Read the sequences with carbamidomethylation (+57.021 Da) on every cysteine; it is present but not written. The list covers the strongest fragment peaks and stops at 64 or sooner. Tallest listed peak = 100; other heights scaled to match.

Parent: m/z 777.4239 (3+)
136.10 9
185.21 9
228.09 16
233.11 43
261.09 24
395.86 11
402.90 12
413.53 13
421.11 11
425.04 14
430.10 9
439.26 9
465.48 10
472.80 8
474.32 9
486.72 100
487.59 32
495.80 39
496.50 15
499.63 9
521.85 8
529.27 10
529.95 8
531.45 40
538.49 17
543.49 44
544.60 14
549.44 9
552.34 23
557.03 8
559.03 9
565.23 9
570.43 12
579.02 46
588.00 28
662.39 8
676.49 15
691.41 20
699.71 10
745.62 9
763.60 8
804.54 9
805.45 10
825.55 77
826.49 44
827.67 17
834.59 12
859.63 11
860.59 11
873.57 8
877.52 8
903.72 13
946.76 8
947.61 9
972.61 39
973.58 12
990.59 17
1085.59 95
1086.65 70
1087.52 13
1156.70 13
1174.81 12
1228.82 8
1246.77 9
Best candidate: INPHTIQVSLAAPYPGTFLYK
Assignment confidence: 99%
Share of listed intensity explained: 51% | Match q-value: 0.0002 | Precursor neutral mass: 2329.250 Da | Order not shown by the fragments: I1-N2, P3-I6, L10-A11, P13-Y14, P15-T17, F18-K21
Explained peaks: 1085.59 = y9+ | 825.55 = y7+ | 1086.65 = y9+ isotope | 579.02 = y10++ | 826.49 = y7+ isotope | 543.49 = y9++ or b10-H2O++ | 972.61 = b9-H2O+ | 495.80 = b9++ | 588.00 = b11++ | 552.34 = b10++ or y4-H2O+ | 990.59 = b9+ | 228.09 = b2+ | 676.49 = b6+ | 413.53 = y7++ | 1156.70 = y10+ | 903.72 = b8+ | 402.90 = b7++ | 1174.81 = b11+ | 570.43 = y4+ | 804.54 = b7+ | 136.10 = imm Y | 1228.82 = b12-NH3+

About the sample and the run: The biological source of the sample is Methylorubrum extorquens PA1. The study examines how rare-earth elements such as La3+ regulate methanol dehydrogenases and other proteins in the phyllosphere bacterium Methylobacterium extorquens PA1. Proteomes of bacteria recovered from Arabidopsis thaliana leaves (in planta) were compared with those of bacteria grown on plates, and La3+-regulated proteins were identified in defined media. The sample: strain: PA1; material: bacterial cells. Proteins were cut into peptides with trypsin. Peptides were fragmented with HCD and the spectra were recorded on Orbitrap Fusion. Fragment masses are of low resolution, good to about 0.5 m/z.